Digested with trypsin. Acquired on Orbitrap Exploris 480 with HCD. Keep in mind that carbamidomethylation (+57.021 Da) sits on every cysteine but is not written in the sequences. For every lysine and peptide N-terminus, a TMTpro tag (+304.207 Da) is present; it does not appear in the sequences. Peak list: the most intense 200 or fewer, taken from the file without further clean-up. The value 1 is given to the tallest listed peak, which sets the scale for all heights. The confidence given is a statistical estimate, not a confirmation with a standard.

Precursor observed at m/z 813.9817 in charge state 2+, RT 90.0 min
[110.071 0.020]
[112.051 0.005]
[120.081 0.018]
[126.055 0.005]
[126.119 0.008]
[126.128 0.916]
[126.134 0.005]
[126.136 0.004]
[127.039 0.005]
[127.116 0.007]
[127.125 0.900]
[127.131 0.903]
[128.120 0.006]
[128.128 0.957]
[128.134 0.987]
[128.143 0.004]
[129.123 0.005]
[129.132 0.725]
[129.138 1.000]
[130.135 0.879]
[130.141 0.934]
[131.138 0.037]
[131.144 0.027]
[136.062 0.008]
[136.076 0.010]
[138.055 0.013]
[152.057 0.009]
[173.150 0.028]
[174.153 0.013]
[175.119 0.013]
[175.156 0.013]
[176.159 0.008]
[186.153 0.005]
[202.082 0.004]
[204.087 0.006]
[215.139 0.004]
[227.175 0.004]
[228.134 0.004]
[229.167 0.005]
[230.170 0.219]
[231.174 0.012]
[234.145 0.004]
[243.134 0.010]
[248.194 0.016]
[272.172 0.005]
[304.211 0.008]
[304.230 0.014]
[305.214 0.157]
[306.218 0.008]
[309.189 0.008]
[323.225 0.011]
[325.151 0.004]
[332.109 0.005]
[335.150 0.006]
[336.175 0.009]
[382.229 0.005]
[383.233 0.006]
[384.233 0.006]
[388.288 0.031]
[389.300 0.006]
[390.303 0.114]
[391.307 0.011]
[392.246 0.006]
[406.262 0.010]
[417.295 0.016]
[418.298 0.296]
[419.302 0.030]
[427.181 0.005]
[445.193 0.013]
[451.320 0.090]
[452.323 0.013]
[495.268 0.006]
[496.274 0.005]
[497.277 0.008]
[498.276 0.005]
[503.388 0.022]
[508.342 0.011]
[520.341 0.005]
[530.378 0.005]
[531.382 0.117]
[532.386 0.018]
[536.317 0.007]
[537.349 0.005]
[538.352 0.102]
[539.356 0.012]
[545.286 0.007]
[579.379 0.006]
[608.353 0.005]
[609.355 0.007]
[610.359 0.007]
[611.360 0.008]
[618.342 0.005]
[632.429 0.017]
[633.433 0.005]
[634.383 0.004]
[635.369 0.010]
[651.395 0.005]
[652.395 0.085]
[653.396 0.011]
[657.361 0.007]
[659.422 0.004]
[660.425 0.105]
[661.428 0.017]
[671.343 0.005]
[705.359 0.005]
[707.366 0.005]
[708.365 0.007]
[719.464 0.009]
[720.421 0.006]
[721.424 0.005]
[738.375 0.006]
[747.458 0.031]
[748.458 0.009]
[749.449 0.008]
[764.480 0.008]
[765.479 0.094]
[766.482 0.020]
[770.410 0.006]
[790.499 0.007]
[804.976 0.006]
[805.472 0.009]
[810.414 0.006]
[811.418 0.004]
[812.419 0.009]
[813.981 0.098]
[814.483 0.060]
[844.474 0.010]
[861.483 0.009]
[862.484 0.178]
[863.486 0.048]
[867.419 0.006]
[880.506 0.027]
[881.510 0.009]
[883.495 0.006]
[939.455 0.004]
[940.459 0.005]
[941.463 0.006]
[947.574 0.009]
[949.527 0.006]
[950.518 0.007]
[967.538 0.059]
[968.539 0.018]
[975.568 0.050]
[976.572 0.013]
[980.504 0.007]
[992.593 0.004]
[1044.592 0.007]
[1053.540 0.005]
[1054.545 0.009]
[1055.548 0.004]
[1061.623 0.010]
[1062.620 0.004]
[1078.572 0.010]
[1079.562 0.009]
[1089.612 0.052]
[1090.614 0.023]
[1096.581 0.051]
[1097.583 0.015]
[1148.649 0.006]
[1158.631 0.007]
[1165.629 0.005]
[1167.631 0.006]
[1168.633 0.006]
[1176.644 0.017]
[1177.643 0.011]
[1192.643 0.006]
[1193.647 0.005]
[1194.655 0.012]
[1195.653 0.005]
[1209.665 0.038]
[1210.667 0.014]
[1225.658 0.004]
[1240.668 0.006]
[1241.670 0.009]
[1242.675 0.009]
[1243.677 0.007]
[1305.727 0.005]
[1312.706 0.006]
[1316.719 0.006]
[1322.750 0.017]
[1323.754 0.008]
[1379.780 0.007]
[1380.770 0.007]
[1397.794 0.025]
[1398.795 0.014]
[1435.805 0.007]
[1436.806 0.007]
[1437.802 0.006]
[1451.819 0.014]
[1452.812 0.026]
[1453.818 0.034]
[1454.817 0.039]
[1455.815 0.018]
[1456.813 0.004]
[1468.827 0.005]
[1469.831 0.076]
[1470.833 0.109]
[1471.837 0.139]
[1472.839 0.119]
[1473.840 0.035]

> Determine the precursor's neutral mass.
M = (m/z − 1.00728) × 2 = 1625.949 Da.

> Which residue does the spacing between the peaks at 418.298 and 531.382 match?
The spacing of 113.084 matches leucine or isoleucine (L/I), whose residue mass is 113.084.

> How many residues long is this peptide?
Peptide length = 9 residues.

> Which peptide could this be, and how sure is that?
1) LIESDLNSK - high

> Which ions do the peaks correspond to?
y1 = 451.320; y2 = 538.352; y3 = 652.395; y4 = 765.479; y5 = 880.506; y6 = 967.538; y7 = 1096.581; y8 = 1209.665; b1 = 418.298; b2 = 531.382; b3 = 660.425; b4 = 747.458; b5 = 862.484; b6 = 975.568; b7 = 1089.612; b8 = 1176.644; y2-H2O = 520.341; y3-H2O = 634.383; y3-NH3 = 635.369; y6-H2O = 949.527; y6-NH3 = 950.518; y7-H2O = 1078.572; y8-NH3 = 1192.643; b5-H2O = 844.474; b8-H2O = 1158.631; a1 = 390.303; a2 = 503.388; a3 = 632.429; a4 = 719.464; a6 = 947.574; a7 = 1061.623; a8 = 1148.649; prec-H2O++ = 804.976; prec-NH3++ = 805.472; prec++ = 813.981; internal NS = 202.082; internal IE-CO = 215.139; internal LN = 228.134; internal IE = 243.134; internal ESD = 332.109; internal IESD = 445.193; intact tag = 305.214; reporter ion = 126.119; reporter ion = 126.128; reporter ion = 126.134; reporter ion = 126.136; reporter ion = 127.125; reporter ion = 127.131; reporter ion = 128.128; reporter ion = 128.134; reporter ion = 128.143; reporter ion = 129.132; reporter ion = 129.138; reporter ion = 130.135; reporter ion = 130.141; reporter ion = 131.138; reporter ion = 131.144; intact tag iso1 = 306.218; a1 iso1 = 391.307; b1 iso1 = 419.302; y1 iso1 = 452.323; b2 iso1 = 532.386; y2 iso1 = 539.356; a3 iso1 = 633.433; y3 iso1 = 653.396; b3 iso1 = 661.428; b4 iso1 = 748.458; y4 iso1 = 766.482; prec++ iso1 = 814.483; b5 iso1 = 863.486; y5 iso1 = 881.510; y6 iso1 = 968.539; b6 iso1 = 976.572; a7 iso1 = 1062.620; b7 iso1 = 1090.614; y7 iso1 = 1097.583; b8 iso1 = 1177.643; y8-NH3 iso1 = 1193.647; y8 iso1 = 1210.667